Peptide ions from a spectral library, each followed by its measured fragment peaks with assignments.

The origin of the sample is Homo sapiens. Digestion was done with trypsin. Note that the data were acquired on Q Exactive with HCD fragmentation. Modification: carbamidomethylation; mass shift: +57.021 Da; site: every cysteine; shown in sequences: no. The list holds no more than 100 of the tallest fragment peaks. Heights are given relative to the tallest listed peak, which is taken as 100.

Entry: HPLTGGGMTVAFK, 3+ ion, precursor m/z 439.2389
picco 101.073: 7
picco 102.056: 13
picco 104.054: 32 imm M
picco 110.073: 20 imm H
picco 115.088: 9
picco 120.082: 100 imm F
picco 120.102: 6
picco 129.104: 73 y1-H2O
picco 130.067: 10
picco 130.088: 30 y1-NH3
picco 136.077: 89
picco 136.101: 5
picco 141.068: 7
picco 143.121: 7
picco 147.046: 5
picco 147.115: 57 y1
picco 159.096: 28
picco 167.083: 13
picco 170.063: 5
picco 173.059: 6
picco 173.131: 8
picco 175.120: 28
picco 183.115: 7 y3²⁺
picco 183.153: 14
picco 185.058: 12
picco 185.096: 7
picco 187.111: 36
picco 189.090: 9
picco 191.121: 6
picco 201.126: 15
picco 203.069: 7
picco 204.137: 5
picco 211.148: 6
picco 215.103: 8
picco 217.088: 8
picco 225.101: 5
picco 226.121: 6
picco 229.121: 10
picco 231.114: 5
picco 235.115: 13 b2
picco 242.152: 7
picco 253.633: 5
picco 258.148: 8
picco 263.109: 8
picco 272.173: 11
picco 276.154: 8
picco 288.170: 5
picco 294.183: 9 y2
picco 316.170: 9
picco 319.176: 11
picco 330.193: 6 b3-H2O
picco 333.196: 33
picco 348.200: 7 b3
picco 365.126: 13
picco 365.225: 14 y3
picco 375.229: 9
picco 400.898: 8
picco 401.226: 6
picco 422.248: 9
picco 432.264: 16
picco 434.263: 9
picco 451.236: 11
picco 464.291: 9 y4
picco 480.261: 15
picco 495.269: 9
picco 495.776: 10
picco 499.304: 7
picco 503.303: 21
picco 504.270: 12
picco 506.257: 6
picco 524.250: 5
picco 529.330: 12
picco 530.317: 11
picco 537.297: 14
picco 547.343: 13
picco 550.299: 6
picco 552.315: 13
picco 556.302: 8
picco 563.313: 9
picco 565.338: 16 y5
picco 576.356: 17
picco 600.299: 6
picco 600.841: 11
picco 602.299: 6 b7-H2O
picco 616.362: 6
picco 620.316: 12 b7
picco 636.362: 6
picco 646.377: 9
picco 648.358: 6
picco 650.363: 11
picco 651.354: 5
picco 660.362: 9
picco 663.386: 15
picco 678.341: 8
picco 692.367: 9
picco 749.438: 10
picco 765.397: 25
picco 773.383: 6
picco 777.450: 11
picco 955.442: 5
Certainty: 99%

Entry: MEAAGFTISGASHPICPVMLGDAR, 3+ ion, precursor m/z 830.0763
picco 173.130: 6
picco 175.121: 13 y1
picco 183.115: 7
picco 188.075: 7
picco 200.142: 59
picco 201.149: 13
picco 219.151: 7
picco 228.136: 65
picco 233.097: 17 a2
picco 233.166: 14
picco 246.158: 26 y2
picco 247.149: 12
picco 251.153: 6
picco 261.093: 35 b2
picco 261.162: 8
picco 268.168: 7
picco 299.210: 7
picco 310.183: 6
picco 322.190: 36
picco 327.207: 62
picco 327.290: 5
picco 329.208: 9
picco 332.129: 26 b3
picco 380.201: 7
picco 434.234: 8
picco 474.277: 8
picco 479.262: 10
picco 554.255: 13
picco 618.357: 8
picco 619.348: 5
picco 650.313: 5
picco 654.321: 5
picco 666.367: 14
picco 667.349: 8
picco 674.350: 5
picco 774.436: 9
picco 781.387: 6
picco 782.376: 6 y15-NH3²⁺
picco 790.891: 8 y15²⁺
picco 802.419: 6
picco 808.411: 5
picco 812.395: 6
picco 813.367: 10
picco 821.399: 6 b8
picco 821.933: 6
picco 834.407: 17 y16²⁺
picco 858.460: 17 y8
picco 868.405: 6
picco 869.408: 15
picco 878.414: 6
picco 880.417: 8
picco 890.942: 8 y17²⁺
picco 891.447: 10 y17²⁺+i
picco 921.496: 8
picco 922.512: 7
picco 923.475: 5
picco 941.470: 26 y18²⁺
picco 969.451: 9
picco 970.466: 19 b19-H2O²⁺
picco 979.481: 8
picco 993.422: 9
picco 1000.482: 6 y9-H2O
picco 1015.002: 8 y19²⁺
picco 1015.507: 14 y19²⁺+i
picco 1018.478: 11 y9
picco 1043.513: 20 y20²⁺
picco 1070.546: 18
picco 1071.523: 44
picco 1072.523: 46
picco 1073.509: 9
picco 1079.028: 10 y21²⁺
picco 1100.606: 10
picco 1106.535: 13
picco 1114.543: 15 y22²⁺
picco 1137.620: 7
picco 1138.604: 5
picco 1142.548: 13
picco 1170.547: 6 y23-NH3²⁺
picco 1183.577: 8
picco 1184.621: 28
picco 1185.598: 42
picco 1186.574: 12
picco 1190.647: 5
picco 1199.582: 24
picco 1200.562: 10
picco 1219.582: 11
picco 1228.637: 52 y11
picco 1230.611: 14
picco 1279.658: 6
picco 1330.637: 7
picco 1331.668: 41
picco 1332.676: 100
picco 1366.710: 5
picco 1399.662: 12
picco 1400.636: 5
picco 1419.719: 15
picco 1420.693: 6
picco 1430.759: 6
picco 1431.705: 32
picco 1667.816: 6 y16
Certainty: 99%